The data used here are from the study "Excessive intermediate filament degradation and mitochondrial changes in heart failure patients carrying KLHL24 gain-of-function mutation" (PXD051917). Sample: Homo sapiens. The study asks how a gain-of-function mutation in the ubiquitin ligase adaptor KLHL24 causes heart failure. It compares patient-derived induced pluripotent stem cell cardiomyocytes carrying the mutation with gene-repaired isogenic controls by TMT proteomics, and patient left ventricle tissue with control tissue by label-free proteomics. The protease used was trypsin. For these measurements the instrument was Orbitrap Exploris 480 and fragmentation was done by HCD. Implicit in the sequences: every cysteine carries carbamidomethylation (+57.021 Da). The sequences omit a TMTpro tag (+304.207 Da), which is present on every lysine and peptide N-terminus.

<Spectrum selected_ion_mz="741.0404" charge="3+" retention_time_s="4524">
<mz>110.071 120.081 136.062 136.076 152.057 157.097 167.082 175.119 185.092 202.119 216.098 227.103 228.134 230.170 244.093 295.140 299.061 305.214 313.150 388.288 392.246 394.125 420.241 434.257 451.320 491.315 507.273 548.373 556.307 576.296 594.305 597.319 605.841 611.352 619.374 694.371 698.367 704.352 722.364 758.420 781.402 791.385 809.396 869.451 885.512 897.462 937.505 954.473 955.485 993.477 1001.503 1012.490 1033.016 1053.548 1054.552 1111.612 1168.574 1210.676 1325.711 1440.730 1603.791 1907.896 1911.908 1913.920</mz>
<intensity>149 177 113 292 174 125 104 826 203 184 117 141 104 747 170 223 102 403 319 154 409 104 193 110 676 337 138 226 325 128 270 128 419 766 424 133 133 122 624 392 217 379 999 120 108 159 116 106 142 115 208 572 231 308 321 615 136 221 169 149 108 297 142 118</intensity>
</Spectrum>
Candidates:
- DSSQSPSQVDQFCK (99%)
Mods: only the fixed ones | Calculated monoisotopic mass: 2220.0978 Da | Matched intensity: 41% | Bonds covered: 10 of 13 | Protein's organism: Homo sapiens | Residues the ladder does not order: P6-S7, Q8-V9, D10-Q11
Annotated peaks:
120.081 → imm(F)
295.140 → int. QSP-H2O
305.214 → cleaved tag
313.150 → int. QSP
392.246 → a1
420.241 → b1
451.320 → y1
507.273 → b2
576.296 → b3-H2O
594.305 → b3
611.352 → y2
694.371 → a4
704.352 → b4-H2O
722.364 → b4
758.420 → y3
781.402 → a5
791.385 → b5-H2O
809.396 → b5
869.451 → y4-NH3
993.477 → b7
1001.503 → y5
Probably co-isolated: SVQYDDVPEYKDR/3 at m/z 741.39, with y1 175.119, b2 491.315, b3 619.374, y4 885.512, b5 897.462, b6 1012.490, y6 1111.612, y7 1210.676, y9 1440.730, y10 1603.791